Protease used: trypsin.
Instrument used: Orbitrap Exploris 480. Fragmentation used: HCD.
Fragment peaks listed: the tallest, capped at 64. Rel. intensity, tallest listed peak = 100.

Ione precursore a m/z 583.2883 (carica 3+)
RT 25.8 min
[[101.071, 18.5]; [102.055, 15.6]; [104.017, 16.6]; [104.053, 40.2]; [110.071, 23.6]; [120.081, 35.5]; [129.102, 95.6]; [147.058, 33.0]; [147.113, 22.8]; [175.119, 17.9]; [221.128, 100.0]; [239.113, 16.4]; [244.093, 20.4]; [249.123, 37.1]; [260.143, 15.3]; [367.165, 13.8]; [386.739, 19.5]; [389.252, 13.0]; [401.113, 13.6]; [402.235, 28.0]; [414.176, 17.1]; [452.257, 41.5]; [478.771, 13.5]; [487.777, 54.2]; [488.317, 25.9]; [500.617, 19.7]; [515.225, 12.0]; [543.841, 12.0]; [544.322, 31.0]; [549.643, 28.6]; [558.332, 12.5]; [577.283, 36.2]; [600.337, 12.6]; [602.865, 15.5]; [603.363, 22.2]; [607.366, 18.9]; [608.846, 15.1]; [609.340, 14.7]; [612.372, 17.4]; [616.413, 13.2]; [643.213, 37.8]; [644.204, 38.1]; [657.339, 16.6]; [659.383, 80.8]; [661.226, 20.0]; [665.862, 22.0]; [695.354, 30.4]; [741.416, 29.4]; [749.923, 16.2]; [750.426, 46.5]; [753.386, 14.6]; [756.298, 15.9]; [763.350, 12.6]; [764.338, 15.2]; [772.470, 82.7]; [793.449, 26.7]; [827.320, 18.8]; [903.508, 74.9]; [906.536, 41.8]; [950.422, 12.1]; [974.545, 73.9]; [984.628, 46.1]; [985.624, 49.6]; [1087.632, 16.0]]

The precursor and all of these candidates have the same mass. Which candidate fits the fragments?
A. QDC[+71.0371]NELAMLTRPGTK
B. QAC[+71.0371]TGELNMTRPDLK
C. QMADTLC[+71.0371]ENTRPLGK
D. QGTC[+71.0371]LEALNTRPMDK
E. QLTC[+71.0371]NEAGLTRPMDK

Answer: A (QDC[+71.0371]NELAMLTRPGTK).

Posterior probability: 0.90
Ion assignments: a1 (101.071); imm. E (102.055); imm. M (104.053); y1-H2O (129.102); y1 (147.113); b2 (244.093); y7++ (386.739); b3-NH3 (401.113); y4 (402.235); y8++ (452.257); y9-H2O++ (478.771); y9++ (487.777); y10++ (544.322); y5 (558.332); prec-H2O+++ (577.283); y11++ (608.846); b5-H2O (643.213); b5-NH3 (644.204); y6 (659.383); b5 (661.226); y12++ (665.862); b6-H2O (756.298); y7 (772.470); y8 (903.508); y9 (974.545); y10 (1087.632)